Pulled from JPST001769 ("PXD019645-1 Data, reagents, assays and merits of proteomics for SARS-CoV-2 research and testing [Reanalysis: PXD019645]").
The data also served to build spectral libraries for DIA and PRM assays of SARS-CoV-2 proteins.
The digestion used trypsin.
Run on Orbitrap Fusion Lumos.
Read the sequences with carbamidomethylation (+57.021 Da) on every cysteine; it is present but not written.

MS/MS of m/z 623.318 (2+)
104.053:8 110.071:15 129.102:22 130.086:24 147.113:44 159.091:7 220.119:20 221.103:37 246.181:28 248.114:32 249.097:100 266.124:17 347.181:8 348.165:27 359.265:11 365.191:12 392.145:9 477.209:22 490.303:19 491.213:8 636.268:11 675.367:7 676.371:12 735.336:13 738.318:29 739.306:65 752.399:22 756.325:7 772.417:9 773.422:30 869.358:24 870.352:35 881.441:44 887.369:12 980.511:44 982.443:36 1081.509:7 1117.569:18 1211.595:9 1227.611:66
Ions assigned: 147.113 is y(1), 246.181 is y(2), 359.265 is y(3), 490.303 is y(4), 752.399 is y(6), 881.441 is y(7), 980.511 is y(8), 1117.569 is y(9), 266.124 is b(2), 365.191 is b(3), 756.325 is b(6), 887.369 is b(7), 129.102 is y(1)-H2O, 130.086 is y(1)-NH3, 248.114 is b(2)-H2O, 249.097 is b(2)-NH3, 347.181 is b(3)-H2O, 348.165 is b(3)-NH3, 477.209 is b(4)-NH3, 738.318 is b(6)-H2O, 739.306 is b(6)-NH3, 869.358 is b(7)-H2O, 982.443 is b(8)-H2O, 1081.509 is b(9)-H2O, 392.145 is int. EFD, 491.213 is int. VEFD, 104.053 is Imm-M, 110.071 is Imm-H
Top candidate: QHVEFDMLVK [confident]
Modifications: none
Theoretical neutral mass: 1244.6223 Da
Explained intensity: 74%
Order not fixed by the main ion series: F5-D6